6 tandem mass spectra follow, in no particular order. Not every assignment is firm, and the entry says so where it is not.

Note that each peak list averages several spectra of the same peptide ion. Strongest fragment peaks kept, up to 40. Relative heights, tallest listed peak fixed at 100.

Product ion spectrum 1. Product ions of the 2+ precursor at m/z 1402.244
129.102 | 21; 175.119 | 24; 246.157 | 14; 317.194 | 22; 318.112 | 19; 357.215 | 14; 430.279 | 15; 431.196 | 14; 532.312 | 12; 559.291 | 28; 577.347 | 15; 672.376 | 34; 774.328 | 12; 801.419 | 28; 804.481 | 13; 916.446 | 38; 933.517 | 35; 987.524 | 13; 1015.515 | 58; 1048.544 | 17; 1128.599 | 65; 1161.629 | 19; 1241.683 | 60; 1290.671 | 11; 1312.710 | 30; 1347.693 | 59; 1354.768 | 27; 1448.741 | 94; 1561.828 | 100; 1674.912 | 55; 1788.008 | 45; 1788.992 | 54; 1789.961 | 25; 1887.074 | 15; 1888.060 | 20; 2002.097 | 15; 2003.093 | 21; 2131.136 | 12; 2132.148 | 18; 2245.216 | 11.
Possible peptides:
- LKDMALEDVLIITGELDEN[+0.9840]LFLAAR | secure
Peak assignments:
175.12 → y1
246.16 → y2
317.19 → y3
318.11 → internal-DMA
357.22 → b3
430.28 → y4
431.20 → internal-DMAL
559.29 → b5
577.35 → y5
672.38 → b6
801.42 → b7
916.45 → b8
987.52 → a9
1015.52 → b9
1128.60 → b10
1241.68 → b11
1354.77 → b12
1788.99 → y16
1888.06 → y17
2245.22 → y20

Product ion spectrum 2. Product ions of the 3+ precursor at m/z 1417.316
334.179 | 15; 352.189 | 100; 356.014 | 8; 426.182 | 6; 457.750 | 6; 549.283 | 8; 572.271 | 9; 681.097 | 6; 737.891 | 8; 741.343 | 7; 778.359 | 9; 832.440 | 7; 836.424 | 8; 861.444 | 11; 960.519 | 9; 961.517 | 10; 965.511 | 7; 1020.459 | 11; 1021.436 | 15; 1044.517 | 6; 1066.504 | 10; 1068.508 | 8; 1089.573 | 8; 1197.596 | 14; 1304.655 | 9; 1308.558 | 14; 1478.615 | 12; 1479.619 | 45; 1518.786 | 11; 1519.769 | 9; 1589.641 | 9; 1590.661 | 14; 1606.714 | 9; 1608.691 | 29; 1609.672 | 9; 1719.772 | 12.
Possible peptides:
- LGFKGETQVTDQLTGYGQWEYQIQGNSAENENN[+0.9840]SWTR | uncertain
- LGFKGETQVTDQLTGYGQWEYQIQGNSAENEN[+0.9840]NSWTR | outside chance
- LGFKGETQVTDQLTGYGQWEYQIQGNSAEN[+0.9840]ENNSWTR | outside chance
Peak assignments, assuming the first:
549.28 → y4
778.36 → y6
861.44 → b8
960.52 → b9
961.52 → b9 13C
1021.44 → y8
1304.66 → b12
1308.56 → y11
1479.62 → y13
1518.79 → b14
1519.77 → b14 13C
1589.64 → y14-H2O
1590.66 → y14-NH3

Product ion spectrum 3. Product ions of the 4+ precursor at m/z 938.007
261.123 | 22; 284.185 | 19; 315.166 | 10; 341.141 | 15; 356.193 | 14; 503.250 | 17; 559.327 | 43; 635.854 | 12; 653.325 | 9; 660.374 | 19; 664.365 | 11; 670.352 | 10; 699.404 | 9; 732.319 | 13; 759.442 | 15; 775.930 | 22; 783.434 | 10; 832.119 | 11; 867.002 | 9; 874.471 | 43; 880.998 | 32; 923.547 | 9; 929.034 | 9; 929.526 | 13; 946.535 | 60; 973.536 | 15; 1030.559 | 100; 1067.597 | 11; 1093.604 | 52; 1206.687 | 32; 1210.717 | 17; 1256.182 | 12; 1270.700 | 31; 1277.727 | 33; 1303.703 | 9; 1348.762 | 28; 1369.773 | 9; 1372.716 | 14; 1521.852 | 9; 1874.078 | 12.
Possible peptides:
- KITLQN[+0.9840]GKLNVPEN[+0.9840]PIIPYIEGDGIGVDVTPAMLK | probable
Peak assignments:
261.12 → internal-PY
503.25 → internal-PYIE
559.33 → y5
660.37 → y6
699.40 → b6
759.44 → y7
874.47 → y8
929.03 → b17-H2O^2
929.53 → b17-NH3^2
973.54 → y9
1030.56 → y10
1210.72 → b11
1372.72 → y14

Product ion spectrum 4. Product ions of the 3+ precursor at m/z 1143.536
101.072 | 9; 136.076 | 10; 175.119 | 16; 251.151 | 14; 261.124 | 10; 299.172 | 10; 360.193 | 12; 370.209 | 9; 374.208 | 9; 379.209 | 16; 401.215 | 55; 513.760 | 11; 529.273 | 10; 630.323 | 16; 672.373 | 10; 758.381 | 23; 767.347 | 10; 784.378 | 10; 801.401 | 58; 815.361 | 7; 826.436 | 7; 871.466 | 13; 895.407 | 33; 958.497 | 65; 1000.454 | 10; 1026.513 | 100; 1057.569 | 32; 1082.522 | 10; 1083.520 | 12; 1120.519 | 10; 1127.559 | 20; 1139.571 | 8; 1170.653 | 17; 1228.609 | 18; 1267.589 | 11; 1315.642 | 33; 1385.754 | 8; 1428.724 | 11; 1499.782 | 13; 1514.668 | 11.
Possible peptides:
- LHQWSDQPQFGLDFDN[+0.9840]ALSTTPQPNTWQR | secure
Peak assignments:
101.07 → imm(Q)
175.12 → y1
251.15 → b2
379.21 → b3
513.76 → y8^2
767.35 → b6
784.38 → y6-NH3
801.40 → y6
895.41 → b7
1026.51 → y8
1120.52 → b9
1127.56 → y9
1228.61 → y10
1267.59 → b10
1315.64 → y11
1428.72 → y12

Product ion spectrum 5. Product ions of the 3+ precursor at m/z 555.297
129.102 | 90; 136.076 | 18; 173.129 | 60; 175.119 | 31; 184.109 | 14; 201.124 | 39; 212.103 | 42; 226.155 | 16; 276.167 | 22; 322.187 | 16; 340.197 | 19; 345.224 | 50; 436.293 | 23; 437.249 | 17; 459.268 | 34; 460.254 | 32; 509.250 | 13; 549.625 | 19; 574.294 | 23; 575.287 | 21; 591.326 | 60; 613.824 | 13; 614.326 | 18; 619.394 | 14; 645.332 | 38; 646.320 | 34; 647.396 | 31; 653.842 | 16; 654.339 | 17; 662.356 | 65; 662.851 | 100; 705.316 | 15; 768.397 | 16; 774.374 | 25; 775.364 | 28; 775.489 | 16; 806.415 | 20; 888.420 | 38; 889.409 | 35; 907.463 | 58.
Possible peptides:
- KPNPPIKNEADN[+0.9840]GLR | favoured
- KPNPPIKN[+0.9840]EADNGLR | outside chance
Peak assignments, assuming the first:
175.12 → y1
184.11 → internal-PN-CO
212.10 → internal-PN
226.16 → b2
322.19 → b3-H2O
340.20 → b3
345.22 → y3
436.29 → internal-PPIK
437.25 → b4
460.25 → y4
509.25 → y9^2
549.63 → prec-NH3^3
575.29 → y5
614.33 → y11^2
619.39 → a6
646.32 → y6
647.40 → b6
653.84 → y12-H2O^2
654.34 → y12-NH3^2
662.85 → y12^2
768.40 → y14^2
775.36 → y7
775.49 → b7
889.41 → y8

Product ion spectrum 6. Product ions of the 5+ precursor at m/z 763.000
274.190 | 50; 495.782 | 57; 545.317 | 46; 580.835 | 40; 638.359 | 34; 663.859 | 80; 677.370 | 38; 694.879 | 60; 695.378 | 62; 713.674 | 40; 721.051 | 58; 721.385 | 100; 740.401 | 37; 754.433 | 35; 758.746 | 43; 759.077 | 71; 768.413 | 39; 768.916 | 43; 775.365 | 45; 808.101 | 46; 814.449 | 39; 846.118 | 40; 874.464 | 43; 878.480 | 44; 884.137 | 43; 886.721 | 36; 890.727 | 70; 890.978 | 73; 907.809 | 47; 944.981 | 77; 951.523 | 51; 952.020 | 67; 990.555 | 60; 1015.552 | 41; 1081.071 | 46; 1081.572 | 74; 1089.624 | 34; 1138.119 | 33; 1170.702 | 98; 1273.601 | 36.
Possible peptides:
- LHALRVDGGAVAN[+0.9840]NFLMQFQSDILGTR[+0.9840]VERPEVR | uncertain
- LHALRVDGGAVAN[+0.9840]N[+0.9840]FLMQFQSDILGTRVERPEVR | outside chance
- LHALRVDGGAVANN[+0.9840]FLMQFQSDILGTR[+0.9840]VERPEVR | outside chance
- LHALRVDGGAVAN[+0.9840]NFLMQFQ[+0.9840]SDILGTRVERPEVR | outside chance
Peak assignments, assuming the first:
274.19 → y2
495.78 → b10^2
545.32 → b11^2
580.84 → b12^2
638.36 → b13^2
695.38 → b14^2
721.39 → y18^3
740.40 → y33^5
759.08 → y19^3
768.41 → y6-NH3
768.92 → b15^2
808.10 → y20^3
814.45 → y14^2
846.12 → y21^3
878.48 → y15^2
890.98 → b17^2
952.02 → y16^2
990.56 → b10
1081.57 → y18^2
1089.62 → b11
1138.12 → y19^2

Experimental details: The sample comes from Escherichia coli. How were the ions fragmented? By HCD.